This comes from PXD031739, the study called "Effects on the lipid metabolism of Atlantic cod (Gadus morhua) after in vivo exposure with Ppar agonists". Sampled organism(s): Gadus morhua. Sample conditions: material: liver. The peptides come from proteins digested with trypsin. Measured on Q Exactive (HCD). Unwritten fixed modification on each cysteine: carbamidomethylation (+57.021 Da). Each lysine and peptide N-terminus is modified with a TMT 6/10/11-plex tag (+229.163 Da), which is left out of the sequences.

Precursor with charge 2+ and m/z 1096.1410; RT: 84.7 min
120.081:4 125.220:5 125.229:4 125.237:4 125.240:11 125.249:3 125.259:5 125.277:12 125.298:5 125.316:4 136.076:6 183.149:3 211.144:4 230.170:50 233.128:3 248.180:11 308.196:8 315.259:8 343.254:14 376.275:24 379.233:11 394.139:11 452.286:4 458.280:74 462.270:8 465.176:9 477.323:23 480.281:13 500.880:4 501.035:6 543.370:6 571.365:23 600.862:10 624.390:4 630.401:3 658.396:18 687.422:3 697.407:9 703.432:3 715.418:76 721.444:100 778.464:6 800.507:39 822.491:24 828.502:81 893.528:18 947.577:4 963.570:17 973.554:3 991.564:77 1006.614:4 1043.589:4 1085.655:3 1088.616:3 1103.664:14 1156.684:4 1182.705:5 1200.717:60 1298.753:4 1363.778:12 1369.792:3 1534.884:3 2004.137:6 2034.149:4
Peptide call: LDISGIYPPIATPFTK
Probability correct: 0.99
Alternative assignments: none found
Modifications: only the fixed ones
Elemental formula: C99[13C]8H169N19[15N]2O27
Error: -1.4 ppm
Matched intensity: 86%
Backbone bonds with an ion: 15 of 15
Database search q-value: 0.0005
Protein: 4-hydroxy-2-oxoglutarate aldolase, mitochondrial (hoga1, A0A8C5C0Z5)
Location: 34-49
Neutral mass: 2190.267 Da
Residues the ladder does not order: none
Assigned peaks: {"imm. F": 120.081, "imm. Y": 136.076, "PI-CO internal": 183.149, "PI internal": 211.144, "cleaved tag": 230.170, "PPI internal": 308.196, "a1": 315.259, "b1": 343.254, "y1": 376.275, "PPIA internal": 379.233, "b2": 458.280, "y2": 477.323, "PPIAT internal": 480.281, "a3": 543.370, "b3": 571.365, "y9++": 600.862, "y3": 624.390, "a4": 630.401, "b4": 658.396, "a5": 687.422, "b5-H2O": 697.407, "y4-H2O": 703.432, "b5": 715.418, "y4": 721.444, "a6": 800.507, "y5": 822.491, "b6": 828.502, "y6": 893.528, "a7": 963.570, "b7-H2O": 973.554, "b7": 991.564, "y7": 1006.614, "y8-H2O": 1085.655, "b8": 1088.616, "y8": 1103.664, "y9-H2O": 1182.705, "y9": 1200.717, "b10": 1298.753, "y10": 1363.778, "b11": 1369.792}